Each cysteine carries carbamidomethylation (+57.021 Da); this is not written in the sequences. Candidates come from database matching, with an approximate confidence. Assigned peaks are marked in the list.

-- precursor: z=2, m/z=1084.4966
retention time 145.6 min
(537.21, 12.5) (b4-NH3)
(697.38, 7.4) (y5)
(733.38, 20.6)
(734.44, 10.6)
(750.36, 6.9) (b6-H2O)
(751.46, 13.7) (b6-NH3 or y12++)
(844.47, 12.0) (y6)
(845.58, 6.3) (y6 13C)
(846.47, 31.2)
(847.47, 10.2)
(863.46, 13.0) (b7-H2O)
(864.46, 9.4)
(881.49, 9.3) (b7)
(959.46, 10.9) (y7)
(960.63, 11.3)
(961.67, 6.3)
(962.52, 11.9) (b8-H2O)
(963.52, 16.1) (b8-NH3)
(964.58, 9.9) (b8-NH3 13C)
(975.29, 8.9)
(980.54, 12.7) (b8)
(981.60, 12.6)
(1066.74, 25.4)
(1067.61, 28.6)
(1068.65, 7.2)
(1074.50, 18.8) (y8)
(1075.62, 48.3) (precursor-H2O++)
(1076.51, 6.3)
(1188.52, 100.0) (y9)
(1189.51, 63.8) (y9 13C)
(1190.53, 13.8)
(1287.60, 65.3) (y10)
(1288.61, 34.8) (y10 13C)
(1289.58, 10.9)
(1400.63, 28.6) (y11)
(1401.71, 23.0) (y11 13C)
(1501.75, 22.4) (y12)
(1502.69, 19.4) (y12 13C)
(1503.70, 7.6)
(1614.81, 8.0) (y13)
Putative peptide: QYFDLTLVNDDFEETYR (confidence 0.99)
Mods: none | Molecular formula: C98H138N22O34 | Calculated mass: 2166.9746 Da | Precursor error: +1.9 ppm | Measured neutral mass: 2166.979 Da | Stretches of unproven order: Q1-D4, E13-R17

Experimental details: The analysed material came from Magallana gigas. The sample: material: gill mitochondria; extract: phosphoprotein-enriched mitochondrial proteins. The digestion used trypsin. Fragmentation technique: CID. MS2 resolution: low (0.5 m/z tolerance).